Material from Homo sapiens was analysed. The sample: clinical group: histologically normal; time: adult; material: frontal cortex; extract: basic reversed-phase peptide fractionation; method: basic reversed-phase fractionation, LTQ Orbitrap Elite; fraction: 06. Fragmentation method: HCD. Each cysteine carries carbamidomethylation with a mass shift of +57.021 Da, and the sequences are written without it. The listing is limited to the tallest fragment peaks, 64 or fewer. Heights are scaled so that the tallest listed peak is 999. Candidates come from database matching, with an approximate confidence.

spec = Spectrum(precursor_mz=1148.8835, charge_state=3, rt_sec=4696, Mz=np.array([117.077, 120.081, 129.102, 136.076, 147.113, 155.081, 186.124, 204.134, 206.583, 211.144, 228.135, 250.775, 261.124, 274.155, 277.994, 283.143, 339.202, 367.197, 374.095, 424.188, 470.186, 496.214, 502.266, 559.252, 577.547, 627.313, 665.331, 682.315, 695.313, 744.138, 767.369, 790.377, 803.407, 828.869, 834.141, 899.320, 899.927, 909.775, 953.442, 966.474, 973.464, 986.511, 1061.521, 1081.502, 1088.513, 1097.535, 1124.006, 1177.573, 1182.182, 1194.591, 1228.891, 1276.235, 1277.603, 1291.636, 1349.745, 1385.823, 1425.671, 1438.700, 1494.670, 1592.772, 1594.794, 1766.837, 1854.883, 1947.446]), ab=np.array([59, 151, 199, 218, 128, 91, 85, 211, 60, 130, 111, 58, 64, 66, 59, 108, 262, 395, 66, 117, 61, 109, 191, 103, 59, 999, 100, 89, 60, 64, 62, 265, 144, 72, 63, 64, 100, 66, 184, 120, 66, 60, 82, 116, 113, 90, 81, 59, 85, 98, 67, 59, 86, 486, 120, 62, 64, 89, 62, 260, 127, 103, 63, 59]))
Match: EDKDKVGNVEYFGLGNSPGFPLQYYPYYGK
Certainty: strong, 90%
Other candidates: n/a
Elemental formula: C162H226N36O48; Monoisotopic mass: 3443.6350 Da; Matched intensity: 62%; Backbone bonds with an ion: 12 of 29; Organism: Homo sapiens; Measured neutral mass: 3443.629 Da
Peak annotations:
| m/z | ion |
|---|---|
| 147.113 | y1 |
| 204.134 | y2 |
| 367.197 | y3 |
| 627.313 | y5 |
| 790.377 | y6 |
| 953.442 | y7 |
| 1081.502 | y8 |
| 1194.591 | y9 |
| 1291.636 | y10 |
| 1438.700 | y11 |
| 1592.772 | y13 |
| 1277.603 | b11 |
| 129.102 | y1-H2O |
| 186.124 | y2-H2O |
| 470.186 | b4-H2O |
| 155.081 | internal PG |
| 211.144 | internal PL |
| 228.135 | internal GLG |
| 261.124 | internal YP |
| 339.202 | internal PLQ |
| 424.188 | internal YYP |
| 502.266 | internal PLQY |
| 665.331 | internal PLQYY |
| 120.081 | imm F |
| 136.076 | imm Y |